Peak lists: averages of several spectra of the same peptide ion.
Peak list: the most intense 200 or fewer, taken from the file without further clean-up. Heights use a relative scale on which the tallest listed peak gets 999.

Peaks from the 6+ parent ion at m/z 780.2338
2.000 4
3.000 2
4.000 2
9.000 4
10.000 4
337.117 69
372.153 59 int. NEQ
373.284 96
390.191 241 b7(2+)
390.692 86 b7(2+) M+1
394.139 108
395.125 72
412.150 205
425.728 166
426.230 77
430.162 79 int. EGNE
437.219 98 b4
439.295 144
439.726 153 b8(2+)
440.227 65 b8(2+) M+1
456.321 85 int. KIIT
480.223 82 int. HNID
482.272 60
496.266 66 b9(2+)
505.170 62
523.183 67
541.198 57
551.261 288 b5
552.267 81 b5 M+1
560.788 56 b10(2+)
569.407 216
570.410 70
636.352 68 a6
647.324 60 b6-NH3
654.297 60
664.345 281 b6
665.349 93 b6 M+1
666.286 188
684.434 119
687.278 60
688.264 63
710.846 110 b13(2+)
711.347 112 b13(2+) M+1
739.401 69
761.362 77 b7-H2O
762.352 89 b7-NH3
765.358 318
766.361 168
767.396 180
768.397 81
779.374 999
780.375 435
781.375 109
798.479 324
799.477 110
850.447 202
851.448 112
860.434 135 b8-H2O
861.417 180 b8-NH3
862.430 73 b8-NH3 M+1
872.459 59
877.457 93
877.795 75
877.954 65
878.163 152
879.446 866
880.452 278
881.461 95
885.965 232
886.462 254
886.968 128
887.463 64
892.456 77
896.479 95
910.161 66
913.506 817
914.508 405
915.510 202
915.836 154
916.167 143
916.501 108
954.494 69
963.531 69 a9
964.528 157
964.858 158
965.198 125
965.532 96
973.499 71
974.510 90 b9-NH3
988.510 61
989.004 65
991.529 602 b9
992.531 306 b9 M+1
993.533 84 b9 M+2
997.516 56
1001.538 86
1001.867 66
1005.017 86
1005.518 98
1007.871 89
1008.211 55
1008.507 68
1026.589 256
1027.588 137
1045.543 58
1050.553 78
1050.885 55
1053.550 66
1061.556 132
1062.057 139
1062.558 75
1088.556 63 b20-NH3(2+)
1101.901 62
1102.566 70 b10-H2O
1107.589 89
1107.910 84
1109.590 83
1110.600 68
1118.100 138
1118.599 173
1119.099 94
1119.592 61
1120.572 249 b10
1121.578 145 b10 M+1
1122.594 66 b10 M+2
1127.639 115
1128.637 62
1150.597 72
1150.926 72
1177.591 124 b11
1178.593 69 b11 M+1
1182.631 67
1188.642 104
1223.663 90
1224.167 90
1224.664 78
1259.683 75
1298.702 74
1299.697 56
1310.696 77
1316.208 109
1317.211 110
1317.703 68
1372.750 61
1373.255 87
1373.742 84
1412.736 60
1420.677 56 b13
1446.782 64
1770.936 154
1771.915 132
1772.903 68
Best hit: LGEHNIDVLEGNEQFINAAKIITHPNFN[Deamidated]GNTLDNDIMLIKLS
Est. probability: 0.35
Competing matches: LGEHNIDVLEGNEQFINAAKIITHPNFNGN[Deamidated]TLDNDIMLIKLS - 0.05; LGEHNIDVLEGNEQFINAAKIITHPNFNGNTLDN[Deamidated]DIMLIKLS - 0.05; LGEHNIDVLEGNEQFINAAKIITHPN[Deamidated]FNGNTLDNDIMLIKLS - 0.05

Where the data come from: The sample was prepared from Escherichia coli. Fragmentation method: HCD.